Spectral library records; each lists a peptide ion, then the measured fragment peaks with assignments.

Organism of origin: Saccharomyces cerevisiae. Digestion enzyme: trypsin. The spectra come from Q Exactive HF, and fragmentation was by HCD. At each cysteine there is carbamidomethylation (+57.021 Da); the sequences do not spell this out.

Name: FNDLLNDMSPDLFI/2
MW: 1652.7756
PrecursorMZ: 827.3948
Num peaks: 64
110.072 3
112.892 4
120.081 100 F immonium
129.102 4
130.923 4
132.102 5 y1
136.076 9
147.077 4
153.648 3
159.092 7
182.865 5
201.124 6 DL-CO internal
213.087 21 PD internal
221.257 4
229.119 5 DL internal
229.155 3
230.078 3 ND internal
233.165 8
261.161 5 y2-H2O
262.119 4 b2
273.177 3
279.170 27 y2
280.170 4
298.177 4
300.120 9 SPD internal
326.171 16 PDL internal
339.168 4
343.161 8 NDL internal
345.726 5
377.145 19 b3
385.156 6
385.209 3
413.205 6 SPDL internal
427.235 3
445.248 4
448.149 3 NDMS internal
451.533 3
456.244 6 NDLL internal
462.235 4 a4
473.241 5 PDLF internal
485.247 4
490.232 8 b4
558.297 4
560.272 5
587.278 3
603.308 4 b5
604.337 11 y5
614.652 5
626.284 3
717.349 3 b6
773.312 4
815.364 4 b7-NH3
832.388 6 b7
885.023 5
946.406 4 b8-NH3
963.428 5 b8
1033.427 7 b9-NH3
1042.570 17
1043.551 4
1050.457 6 b9
1157.599 6
1262.532 6 b11
1358.604 3 b12-NH3
1383.084 3
Conf.: secure, 99%

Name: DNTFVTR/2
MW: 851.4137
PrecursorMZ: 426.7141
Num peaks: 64
110.072 7
112.885 4
120.081 55 F immonium
129.103 15
130.086 5
136.076 5
143.045 8
147.113 8
156.077 5
158.093 5 y1-NH3
175.119 34 y1
183.149 5
185.056 22
195.040 10
201.124 6 VT internal
202.083 9 a2
203.119 5
212.066 9 b2-H2O
213.051 13 b2-NH3
221.129 8
221.260 4
225.098 5
230.077 32 b2
231.113 7
245.129 4
249.098 7
259.140 15 y2-NH3
261.657 4 y4 2+
267.108 7
268.093 5
270.073 4
273.153 5
276.167 39 y2
285.118 7
296.088 5
313.114 12 b3-H2O
331.125 8 b3
337.684 7
345.698 4
358.211 5 y3-NH3
360.197 5 y6-H2O 2+
360.687 6 y6-NH3 2+
373.220 5
375.235 100 y3
409.198 5
415.161 17
433.172 7
472.325 6
486.304 6
522.304 88 y4
548.283 16
579.334 6
585.408 9
599.390 9
605.347 6 y5-H2O
614.638 5
623.352 71 y5
633.336 6
637.357 6
647.336 4
703.353 6
704.365 15
738.398 6
885.031 6
Conf.: secure, 98%

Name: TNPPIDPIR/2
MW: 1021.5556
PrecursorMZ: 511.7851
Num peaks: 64
110.072 4
113.035 4
120.081 15
126.055 2
129.066 9
129.103 14
130.087 4
131.081 3
136.076 6
143.118 4
147.113 7
158.092 3 y1-NH3
171.077 6
172.071 2
172.115 2
175.119 12 y1
181.061 5
183.149 7 PI-CO internal
187.143 3
188.103 3 a2
199.072 7 b2-NH3
199.107 2
201.124 3
211.144 5 PI internal
215.139 3
216.098 24 b2
217.135 7
219.133 2
227.103 4
244.166 8
288.202 2 y2
326.170 3 PID internal
340.187 2
355.714 35 y6 2+
368.230 2 y3-NH3
385.256 49 y3
404.240 100 y7 2+
407.230 7
419.244 3
423.224 15 PPID internal
428.750 2
437.756 14
444.237 3
500.283 10 y4
509.310 7
535.315 2
550.282 3
613.367 9 y5
633.363 3 PPIDPI internal
648.403 4
665.311 4
710.420 54 y6
750.455 4
775.359 3
776.355 5
777.440 3
790.447 2 y7-NH3
794.353 3
807.473 52 y7
851.399 2
874.505 4
885.010 2
890.444 2
919.367 2
Conf.: secure, 99%

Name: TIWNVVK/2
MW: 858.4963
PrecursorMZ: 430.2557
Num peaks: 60
115.087 1
120.081 3
129.102 8 y1-H2O
130.086 3 y1-NH3
130.916 1
132.081 1
132.102 1
136.076 2
141.102 1
142.123 5
143.082 1
143.118 6
147.113 7 y1
153.650 1
159.092 14 W immonium
169.134 2
170.060 1
171.149 2
173.129 2
175.119 2
183.149 2
185.165 2
186.123 2 NV-CO internal
187.144 100 a2
199.181 1
201.123 2
204.135 1
211.144 1
214.097 1
214.119 2 NV internal
215.139 9 b2
221.247 1
228.171 1 y2-H2O
244.136 1
246.181 8 y2
284.103 5
288.203 2
301.129 27 WN internal
313.187 2 NVV internal
314.678 1 y5-NH3 2+
317.190 1
345.250 6 y3
355.177 1
360.030 1
372.201 1
383.168 2
400.198 23 WNV internal
414.214 2 IWN internal
442.267 1 y4-NH3
451.515 1
454.244 2
459.293 7 y4
471.271 2
499.266 3 WNVV internal
614.601 1
618.324 2
628.347 3 y5-NH3
645.372 49 y5
758.461 2 y6
885.090 1
Conf.: secure, 99%